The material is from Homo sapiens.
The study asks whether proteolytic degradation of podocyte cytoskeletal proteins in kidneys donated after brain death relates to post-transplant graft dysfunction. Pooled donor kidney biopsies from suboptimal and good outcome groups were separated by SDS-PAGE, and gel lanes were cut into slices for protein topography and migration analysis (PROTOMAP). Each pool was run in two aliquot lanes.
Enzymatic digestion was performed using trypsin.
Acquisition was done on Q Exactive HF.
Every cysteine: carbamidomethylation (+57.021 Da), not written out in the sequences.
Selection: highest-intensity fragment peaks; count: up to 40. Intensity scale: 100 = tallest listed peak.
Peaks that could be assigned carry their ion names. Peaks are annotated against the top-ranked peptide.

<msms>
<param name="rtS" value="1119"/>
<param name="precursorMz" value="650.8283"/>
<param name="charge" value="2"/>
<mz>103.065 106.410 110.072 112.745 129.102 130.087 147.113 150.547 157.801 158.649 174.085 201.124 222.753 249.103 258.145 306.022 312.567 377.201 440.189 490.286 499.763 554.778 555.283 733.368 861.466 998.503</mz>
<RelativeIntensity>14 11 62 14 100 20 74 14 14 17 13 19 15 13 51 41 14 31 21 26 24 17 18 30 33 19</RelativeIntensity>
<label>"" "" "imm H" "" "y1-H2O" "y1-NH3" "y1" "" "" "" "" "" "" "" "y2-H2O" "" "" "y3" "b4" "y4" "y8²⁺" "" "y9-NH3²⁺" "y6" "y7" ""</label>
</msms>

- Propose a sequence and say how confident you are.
  SSQHKQDLTEK - 0.99

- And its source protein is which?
  Cytoskeleton-associated protein 4 (CKAP4, Q07065), residues 178 to 188.

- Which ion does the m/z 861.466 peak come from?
  The m/z 861.466 peak is y7, meaning the last 7 residues (KQDLTEK), charge 1+.